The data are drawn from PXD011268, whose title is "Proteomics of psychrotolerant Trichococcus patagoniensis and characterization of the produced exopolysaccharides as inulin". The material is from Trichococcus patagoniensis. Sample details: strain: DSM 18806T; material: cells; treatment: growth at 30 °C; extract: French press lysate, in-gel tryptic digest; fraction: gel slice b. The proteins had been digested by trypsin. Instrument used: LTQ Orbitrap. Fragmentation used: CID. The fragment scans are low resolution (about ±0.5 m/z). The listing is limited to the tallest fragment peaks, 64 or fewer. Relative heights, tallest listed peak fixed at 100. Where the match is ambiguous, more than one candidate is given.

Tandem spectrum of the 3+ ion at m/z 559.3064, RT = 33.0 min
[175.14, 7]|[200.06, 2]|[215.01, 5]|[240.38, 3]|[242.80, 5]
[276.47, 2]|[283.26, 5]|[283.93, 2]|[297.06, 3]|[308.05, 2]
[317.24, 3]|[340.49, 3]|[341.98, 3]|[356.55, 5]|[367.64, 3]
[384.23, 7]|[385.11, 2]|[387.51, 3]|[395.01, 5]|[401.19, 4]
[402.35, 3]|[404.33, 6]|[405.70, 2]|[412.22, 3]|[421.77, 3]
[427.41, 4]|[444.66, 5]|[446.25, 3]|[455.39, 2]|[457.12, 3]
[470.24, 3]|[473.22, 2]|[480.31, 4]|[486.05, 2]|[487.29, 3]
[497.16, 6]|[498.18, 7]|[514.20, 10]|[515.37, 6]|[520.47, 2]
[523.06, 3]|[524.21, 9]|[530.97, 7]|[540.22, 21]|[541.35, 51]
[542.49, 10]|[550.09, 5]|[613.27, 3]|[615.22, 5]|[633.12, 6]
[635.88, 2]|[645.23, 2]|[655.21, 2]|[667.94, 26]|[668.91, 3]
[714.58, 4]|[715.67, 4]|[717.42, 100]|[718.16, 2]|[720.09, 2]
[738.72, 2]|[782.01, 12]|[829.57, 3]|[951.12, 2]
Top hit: LEVTDRAGQFLEVAK
ID confidence: 0.99
Could also be: none in contention
Modified residues: none; Molecular formula: C74H122N20O24; Calculated mass: 1674.8941 Da; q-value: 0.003; Organism: Trichococcus patagoniensis; Order taken from the database: T4-G8, Q9-E12, V13-K15
Marked peaks:
* 317.24 = y3
* 421.77 = b8²⁺
* 540.22 = b5-H2O
* 541.35 = y5-H2O
* 542.49 = y5-H2O M+1
* 667.94 = y12²⁺
* 717.42 = y13²⁺
* 782.01 = y14²⁺